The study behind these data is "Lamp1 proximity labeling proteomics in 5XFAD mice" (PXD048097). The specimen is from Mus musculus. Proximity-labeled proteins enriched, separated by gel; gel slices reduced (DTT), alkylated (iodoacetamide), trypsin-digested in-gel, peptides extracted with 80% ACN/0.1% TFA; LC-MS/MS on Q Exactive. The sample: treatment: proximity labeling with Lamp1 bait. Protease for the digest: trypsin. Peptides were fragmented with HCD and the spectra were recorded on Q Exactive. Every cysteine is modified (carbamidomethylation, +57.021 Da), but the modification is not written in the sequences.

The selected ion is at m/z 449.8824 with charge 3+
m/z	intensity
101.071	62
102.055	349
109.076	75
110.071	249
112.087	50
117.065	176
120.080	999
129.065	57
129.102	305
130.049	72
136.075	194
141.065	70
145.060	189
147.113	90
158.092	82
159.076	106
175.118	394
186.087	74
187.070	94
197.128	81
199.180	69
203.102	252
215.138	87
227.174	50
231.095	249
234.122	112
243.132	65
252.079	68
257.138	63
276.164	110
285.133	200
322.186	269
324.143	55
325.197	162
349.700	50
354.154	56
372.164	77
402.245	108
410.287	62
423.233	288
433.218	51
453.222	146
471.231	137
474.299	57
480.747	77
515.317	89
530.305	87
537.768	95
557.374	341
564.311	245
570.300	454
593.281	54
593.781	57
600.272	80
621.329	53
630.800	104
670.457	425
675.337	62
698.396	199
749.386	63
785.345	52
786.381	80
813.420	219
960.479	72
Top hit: SGENFDKFFTR (confidence 99%)
PTMs: none | Chemical formula: C61H86N16O19 | Calculated monoisotopic mass: 1346.6255 Da | Precursor mass error: -0.1 ppm | Intensity explained: 42% | Cleavages seen: 10 of 10 | Protein match: Protein kinase C gamma type (Prkcg, P63318) | Observed mass: 1346.625 Da | Residues whose order the peaks leave open: none
What each peak is: {"120.080": "immonium F", "570.300": "y(4)", "175.118": "y(1)", "102.055": "immonium E", "423.233": "y(3)", "813.420": "y(6)", "698.396": "y(5)", "145.060": "b(2)", "117.065": "a(2)", "276.164": "y(2)", "630.800": "y(10)²⁺", "537.768": "y(8)²⁺", "158.092": "y(1)-NH3", "480.747": "y(7)²⁺", "960.479": "y(7)", "593.781": "y(9)-NH3²⁺", "593.281": "y(9)-H2O²⁺", "349.700": "y(5)²⁺", "112.087": "immonium R-NH3"}
Further peaks fit a co-eluting peptide: HFSVEGQLEFR [z=3] - b(2) 285.133, y(2) 322.186, b(3) 372.164, b(4) 471.231, y(4) 564.311, b(5) 600.272, y(6) 749.386